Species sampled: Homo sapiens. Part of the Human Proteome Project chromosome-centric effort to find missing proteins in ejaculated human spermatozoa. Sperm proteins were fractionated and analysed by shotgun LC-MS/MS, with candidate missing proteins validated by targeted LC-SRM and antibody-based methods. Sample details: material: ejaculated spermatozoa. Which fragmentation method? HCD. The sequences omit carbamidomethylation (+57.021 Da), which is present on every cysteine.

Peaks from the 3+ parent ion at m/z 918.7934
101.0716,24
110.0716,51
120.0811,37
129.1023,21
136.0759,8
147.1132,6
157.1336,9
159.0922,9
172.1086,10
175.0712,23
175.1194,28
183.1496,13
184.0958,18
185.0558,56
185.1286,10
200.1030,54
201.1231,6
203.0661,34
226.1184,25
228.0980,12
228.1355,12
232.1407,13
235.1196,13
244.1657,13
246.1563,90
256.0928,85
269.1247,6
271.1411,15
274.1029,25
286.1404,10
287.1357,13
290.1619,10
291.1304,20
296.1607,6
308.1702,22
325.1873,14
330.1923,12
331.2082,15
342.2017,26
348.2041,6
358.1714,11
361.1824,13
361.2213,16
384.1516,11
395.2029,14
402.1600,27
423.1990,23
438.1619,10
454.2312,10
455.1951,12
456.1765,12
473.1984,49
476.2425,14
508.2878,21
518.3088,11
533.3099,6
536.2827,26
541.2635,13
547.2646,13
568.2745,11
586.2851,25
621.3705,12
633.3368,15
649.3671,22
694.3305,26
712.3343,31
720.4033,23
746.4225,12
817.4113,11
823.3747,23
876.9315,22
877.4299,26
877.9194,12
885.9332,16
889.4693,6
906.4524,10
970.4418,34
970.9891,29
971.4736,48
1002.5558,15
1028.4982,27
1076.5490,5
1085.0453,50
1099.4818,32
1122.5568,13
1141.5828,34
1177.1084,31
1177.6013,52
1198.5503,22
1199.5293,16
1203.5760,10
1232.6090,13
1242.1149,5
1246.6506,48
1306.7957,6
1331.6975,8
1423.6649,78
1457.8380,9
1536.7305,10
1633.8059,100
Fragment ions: 101.07 [imm(Q)]; 110.07 [imm(H)]; 120.08 [imm(F)]; 157.13 [AL-CO internal]; 159.09 [imm(W)]; 172.11 [AQ-CO internal]; 175.07 [a2]; 175.12 [y1]; 185.06 [b2-H2O]; 185.13 [AL internal]; 200.10 [AQ internal]; 203.07 [b2]; 226.12 [PQ internal]; 228.14 [QV internal]; 235.12 [HP internal]; 246.16 [y2]; 256.09 [b3-H2O]; 269.12 [SAQ-H2O internal]; 271.14 [AQA internal]; 274.10 [b3]; 286.14 [LDG internal]; 287.14 [SAQ internal]; 308.17 [GLH internal]; 325.19 [PQV internal]; 342.20 [LLD internal]; 348.20 [LHP internal]; 358.17 [SAQA internal]; 361.18 [y3]; 384.15 [b4-H2O]; 402.16 [b4]; 423.20 [DGLH internal]; 454.23 [PQVE internal]; 456.18 [b5-NH3]; 473.20 [b5]; 547.26 [y4]; 568.27 [b6-H2O]; 586.29 [b6]; 694.33 [y5]; 712.33 [y11 2+]; 817.41 [y13 2+]; 823.37 [y6]; 876.93 [y14-H2O 2+]; 877.43 [y14-NH3 2+]; 885.93 [y14 2+]; 970.44 [y7]; 970.99 [y16 2+]; 1028.50 [y17 2+]; 1085.05 [y18 2+]; 1099.48 [y8]; 1141.58 [y19 2+]; 1177.11 [y20 2+]; 1177.60 [y20 2+ iso1]; 1198.55 [y9]; 1232.61 [y21-NH3 2+]; 1331.70 [b13]; 1423.66 [y11]; 1536.73 [y12]; 1633.81 [y13]
Matches:
1) DSAQALLDGLHPLPQVEFEFWDAR, almost certain
Mods: none
Calculated monoisotopic mass: 2753.3449 Da
Precursor neutral mass: 2753.358 Da